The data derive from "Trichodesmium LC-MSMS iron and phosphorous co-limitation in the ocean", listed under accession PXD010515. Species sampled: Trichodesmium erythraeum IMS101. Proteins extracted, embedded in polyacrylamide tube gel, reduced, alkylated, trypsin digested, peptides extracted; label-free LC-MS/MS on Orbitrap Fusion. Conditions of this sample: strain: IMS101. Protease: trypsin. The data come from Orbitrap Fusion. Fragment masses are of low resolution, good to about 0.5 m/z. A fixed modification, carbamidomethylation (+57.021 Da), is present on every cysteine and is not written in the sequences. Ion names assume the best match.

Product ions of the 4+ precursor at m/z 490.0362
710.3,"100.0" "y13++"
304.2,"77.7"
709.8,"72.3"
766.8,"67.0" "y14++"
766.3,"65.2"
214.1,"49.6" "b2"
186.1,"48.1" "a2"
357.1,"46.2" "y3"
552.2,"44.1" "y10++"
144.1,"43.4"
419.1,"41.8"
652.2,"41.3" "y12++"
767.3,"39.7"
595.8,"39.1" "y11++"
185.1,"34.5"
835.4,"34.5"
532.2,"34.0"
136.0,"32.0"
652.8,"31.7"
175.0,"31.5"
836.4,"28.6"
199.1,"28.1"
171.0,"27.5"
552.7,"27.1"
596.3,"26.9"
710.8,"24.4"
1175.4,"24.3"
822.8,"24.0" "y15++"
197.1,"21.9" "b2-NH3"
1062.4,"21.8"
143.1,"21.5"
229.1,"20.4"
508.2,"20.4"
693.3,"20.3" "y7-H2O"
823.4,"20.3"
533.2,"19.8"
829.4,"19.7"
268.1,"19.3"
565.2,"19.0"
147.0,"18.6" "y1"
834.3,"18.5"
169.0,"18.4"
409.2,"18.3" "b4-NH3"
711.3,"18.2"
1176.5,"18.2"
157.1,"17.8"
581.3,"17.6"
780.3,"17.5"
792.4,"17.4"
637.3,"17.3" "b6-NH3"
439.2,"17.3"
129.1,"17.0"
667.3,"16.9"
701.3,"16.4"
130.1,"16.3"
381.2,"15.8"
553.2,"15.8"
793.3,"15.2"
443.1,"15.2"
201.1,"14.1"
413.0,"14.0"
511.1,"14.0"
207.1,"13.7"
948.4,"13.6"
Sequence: VNVIIDLSHVRPAGEPLK (0.99)
Theoretical neutral mass: 1956.1156 Da
Precursor mass error: +0.0 ppm
Intensity explained: 31%
Cleavages seen: 9 of 17
Source protein: RP ribonucleotide reductase-like (Tery_0428, Q119D6)
Measured neutral mass: 1956.116 Da